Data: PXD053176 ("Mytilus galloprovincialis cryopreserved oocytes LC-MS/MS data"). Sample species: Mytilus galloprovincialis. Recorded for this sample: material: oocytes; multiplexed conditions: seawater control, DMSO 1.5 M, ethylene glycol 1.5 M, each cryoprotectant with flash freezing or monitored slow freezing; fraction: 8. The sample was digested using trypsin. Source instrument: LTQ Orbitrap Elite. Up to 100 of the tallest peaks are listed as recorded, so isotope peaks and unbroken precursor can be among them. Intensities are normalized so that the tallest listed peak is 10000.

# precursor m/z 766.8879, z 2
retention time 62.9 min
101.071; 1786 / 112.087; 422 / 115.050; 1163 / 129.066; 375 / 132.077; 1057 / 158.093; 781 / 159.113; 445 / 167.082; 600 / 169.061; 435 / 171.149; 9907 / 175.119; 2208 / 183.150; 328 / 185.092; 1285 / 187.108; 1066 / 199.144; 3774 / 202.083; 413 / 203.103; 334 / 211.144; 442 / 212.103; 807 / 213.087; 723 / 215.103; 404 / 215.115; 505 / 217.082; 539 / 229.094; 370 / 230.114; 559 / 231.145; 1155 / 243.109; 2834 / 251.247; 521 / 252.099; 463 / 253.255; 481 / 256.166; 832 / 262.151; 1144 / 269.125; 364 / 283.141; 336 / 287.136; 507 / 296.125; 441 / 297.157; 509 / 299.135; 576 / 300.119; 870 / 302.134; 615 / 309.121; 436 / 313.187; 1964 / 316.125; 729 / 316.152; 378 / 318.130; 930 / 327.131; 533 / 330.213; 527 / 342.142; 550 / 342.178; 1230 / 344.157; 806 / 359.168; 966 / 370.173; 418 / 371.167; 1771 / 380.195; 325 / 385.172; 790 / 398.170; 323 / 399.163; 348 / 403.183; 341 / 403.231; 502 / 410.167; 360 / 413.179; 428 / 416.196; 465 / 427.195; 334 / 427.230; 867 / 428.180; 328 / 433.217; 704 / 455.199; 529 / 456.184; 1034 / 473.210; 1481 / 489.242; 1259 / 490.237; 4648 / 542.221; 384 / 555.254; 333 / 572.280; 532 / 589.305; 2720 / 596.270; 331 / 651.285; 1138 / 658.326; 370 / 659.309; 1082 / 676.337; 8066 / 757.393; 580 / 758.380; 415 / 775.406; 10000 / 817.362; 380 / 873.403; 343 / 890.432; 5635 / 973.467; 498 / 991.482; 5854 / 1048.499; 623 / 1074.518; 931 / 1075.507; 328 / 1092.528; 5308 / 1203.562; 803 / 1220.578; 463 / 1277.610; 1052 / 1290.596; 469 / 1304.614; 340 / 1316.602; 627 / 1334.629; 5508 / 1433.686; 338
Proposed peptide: VVGGQTTDVSVGGNSR (0.99)
PTMs: none; Formula: C61H105N21O25; Calculated monoisotopic mass: 1531.7590 Da; Mass error: +1.4 ppm; Source protein: Hemicentin (MGAL_10B047027, A0A8B6FU41); Residues: 372-387
Marked peaks:
775.406 → y8
171.149 → a2
676.337 → y7
991.482 → y10
890.432 → y9
1334.629 → y14
1092.528 → y11
490.237 → y5
199.144 → b2
243.109 → internal GGQ
589.305 → y6
175.119 → y1
313.187 → b4
101.071 → Q immonium
473.210 → y5-17
185.092 → internal TT-18
342.178 → internal VGGQ
115.050 → internal GG
262.151 → y2
659.309 → y7-17
187.108 → internal VS
1277.610 → y13
359.168 → y3-17
1074.518 → y11-18
318.130 → internal TTD
300.119 → internal TTD-18
256.166 → b3
212.103 → internal QT-18
344.157 → internal GGQT
1203.562 → y12-17
158.093 → y1-17
316.125 → internal GGNS
433.217 → y4
302.134 → internal DVS
757.393 → y8-18
230.114 → internal QT
217.082 → internal TD
572.280 → y6-17
287.136 → internal GQT
973.467 → y10-18
1220.578 → y12
159.113 → internal VS-28
112.087 → R-17 immonium
202.083 → internal NS
215.103 → internal DV
316.152 → internal TDV
229.094 → internal GGN
658.326 → y7-18
269.125 → internal GQT-18
873.403 → y9-17
403.183 → internal TDVS
1433.686 → y15
203.103 → internal TT
1075.507 → y11-17